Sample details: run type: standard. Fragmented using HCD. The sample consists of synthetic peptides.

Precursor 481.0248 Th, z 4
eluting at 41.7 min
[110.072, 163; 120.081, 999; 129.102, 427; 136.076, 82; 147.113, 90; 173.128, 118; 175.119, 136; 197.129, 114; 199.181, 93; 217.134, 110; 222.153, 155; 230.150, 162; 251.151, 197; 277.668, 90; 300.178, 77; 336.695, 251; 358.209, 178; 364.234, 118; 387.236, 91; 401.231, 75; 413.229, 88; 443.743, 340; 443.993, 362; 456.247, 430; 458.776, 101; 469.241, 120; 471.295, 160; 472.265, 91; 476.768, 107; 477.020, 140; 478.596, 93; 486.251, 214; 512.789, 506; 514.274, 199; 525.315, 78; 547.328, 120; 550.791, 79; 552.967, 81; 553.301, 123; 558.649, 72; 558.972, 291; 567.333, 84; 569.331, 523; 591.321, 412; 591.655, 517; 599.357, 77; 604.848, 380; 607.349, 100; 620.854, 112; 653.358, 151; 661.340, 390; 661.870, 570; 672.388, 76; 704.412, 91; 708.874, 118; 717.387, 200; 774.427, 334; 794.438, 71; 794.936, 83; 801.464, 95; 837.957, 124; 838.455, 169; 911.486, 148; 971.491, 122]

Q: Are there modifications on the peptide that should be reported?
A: Nope.

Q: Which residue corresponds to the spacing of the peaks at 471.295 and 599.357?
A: The step is 128.062; glutamine (Q) has residue mass 128.059 and matches it.

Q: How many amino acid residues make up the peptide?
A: Peptide length = 16 residues.

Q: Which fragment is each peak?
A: H immonium 110.072, F immonium 120.081, y1 175.119, b2 230.150, internal LH 251.151, b5 2+ 300.178, b3 358.209, internal ILH 364.234, y3 413.229, y7 2+ 456.247, b4 471.295, precursor-NH3 4+ 476.768, precursor-NH3 4+ isotope 477.020, y8 2+ 512.789, y4 514.274, y9 2+ 569.331, b5 599.357, y10 2+ 604.848, y15 3+ 607.349, y11-NH3 2+ 653.358, y5 661.340, y11 2+ 661.870, b12 2+ 704.412, y12-NH3 2+ 717.387, y6 774.427, y14-NH3 2+ 837.957, y14-NH3 2+ isotope 838.455, y7 911.486

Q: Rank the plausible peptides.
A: TKQIQNAILHLFTTHR
Match confidence: secure
Could also be: none

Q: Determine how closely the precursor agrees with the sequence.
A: The m/z should be 481.0246 in theory, so the error is +0.4 ppm.

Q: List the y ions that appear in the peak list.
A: y1, y3, y4, y5, y6, y7, y8, y9, y10, y11 and y15.

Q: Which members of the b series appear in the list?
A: b2, b3, b4, b5 and b12.